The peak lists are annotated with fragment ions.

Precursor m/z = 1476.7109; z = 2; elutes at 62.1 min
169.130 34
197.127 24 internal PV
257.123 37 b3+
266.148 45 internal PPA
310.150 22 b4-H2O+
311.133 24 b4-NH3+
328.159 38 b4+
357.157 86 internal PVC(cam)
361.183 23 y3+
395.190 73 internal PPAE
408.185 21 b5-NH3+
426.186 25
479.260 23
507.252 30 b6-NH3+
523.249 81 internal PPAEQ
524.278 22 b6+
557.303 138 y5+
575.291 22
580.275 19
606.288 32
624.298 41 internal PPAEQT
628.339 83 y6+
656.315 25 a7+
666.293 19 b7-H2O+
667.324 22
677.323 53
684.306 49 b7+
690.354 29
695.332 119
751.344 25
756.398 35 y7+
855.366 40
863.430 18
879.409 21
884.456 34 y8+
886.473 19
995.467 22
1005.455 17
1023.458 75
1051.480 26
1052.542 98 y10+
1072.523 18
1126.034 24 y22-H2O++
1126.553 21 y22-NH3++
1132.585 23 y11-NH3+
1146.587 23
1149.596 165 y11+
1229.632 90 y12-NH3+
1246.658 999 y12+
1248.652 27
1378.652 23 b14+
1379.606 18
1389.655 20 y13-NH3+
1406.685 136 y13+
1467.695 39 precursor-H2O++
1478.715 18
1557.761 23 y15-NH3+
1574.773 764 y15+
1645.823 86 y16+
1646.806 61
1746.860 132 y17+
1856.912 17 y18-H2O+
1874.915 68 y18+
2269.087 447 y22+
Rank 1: QGAAPVC(cam)PPAEQTAPAC(cam)PPPAQQAPVGER [high]
PTMs: carbamidomethylation on C7 and carbamidomethylation on C17
Elemental formula: C125H198N38O41S2
Precursor error: +1.8 ppm
Explained intensity: 84%
Cleavages seen: 17 of 28
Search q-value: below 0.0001
Protein match: Uncharacterized protein (g.33585, A0A1B6ERD3)
Observed mass: 2951.407 Da

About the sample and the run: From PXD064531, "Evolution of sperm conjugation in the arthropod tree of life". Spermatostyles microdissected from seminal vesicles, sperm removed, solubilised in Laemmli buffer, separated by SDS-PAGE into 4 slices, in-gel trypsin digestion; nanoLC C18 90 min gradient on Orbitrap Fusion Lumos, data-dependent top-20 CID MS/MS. Conditions of this sample: organism: Cuerna striata; material: spermatostyles (pooled from several males); extract: SDS-PAGE gel slice, in-gel tryptic digest; fraction: gel slice 2. The protein sample was treated with trypsin for digestion. What were the spectra measured on? Orbitrap Fusion Lumos.